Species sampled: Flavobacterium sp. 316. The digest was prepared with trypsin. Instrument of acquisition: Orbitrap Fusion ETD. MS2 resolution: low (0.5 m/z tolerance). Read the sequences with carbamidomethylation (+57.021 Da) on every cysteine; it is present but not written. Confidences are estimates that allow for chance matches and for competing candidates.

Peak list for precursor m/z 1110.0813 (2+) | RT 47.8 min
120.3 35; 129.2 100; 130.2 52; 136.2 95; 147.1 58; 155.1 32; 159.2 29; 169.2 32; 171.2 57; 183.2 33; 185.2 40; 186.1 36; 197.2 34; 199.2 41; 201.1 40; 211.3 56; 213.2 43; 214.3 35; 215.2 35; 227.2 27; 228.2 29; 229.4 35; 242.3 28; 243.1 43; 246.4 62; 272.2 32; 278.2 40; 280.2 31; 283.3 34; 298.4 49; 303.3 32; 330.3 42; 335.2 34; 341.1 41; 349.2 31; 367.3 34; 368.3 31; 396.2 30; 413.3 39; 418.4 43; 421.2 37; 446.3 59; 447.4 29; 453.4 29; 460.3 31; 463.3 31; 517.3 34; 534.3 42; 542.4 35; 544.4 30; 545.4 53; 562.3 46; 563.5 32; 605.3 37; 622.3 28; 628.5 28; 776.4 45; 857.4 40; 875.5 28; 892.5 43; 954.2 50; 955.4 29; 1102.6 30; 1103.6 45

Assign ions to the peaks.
{"147.1": "y1", "605.3": "y5", "892.5": "y8", "1102.6": "y10", "349.2": "b3", "463.3": "b4", "562.3": "b5", "776.4": "b7", "875.5": "b8", "129.2": "y1-H2O", "228.2": "y2-H2O", "446.3": "b4-NH3", "136.2": "imm Y"}

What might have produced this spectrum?
KGYNVTIVQNPLSSLEDDVK (confidence 99%)

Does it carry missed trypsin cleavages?
The peptide has 1, after K1.

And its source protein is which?
Pimeloyl-ACP methyl ester carboxylesterase (SAMN02927916_2309, A0ABY0LQB5, Flavobacterium anhuiense), residues 60 to 79; the same sequence is also encoded elsewhere (other genes: 1).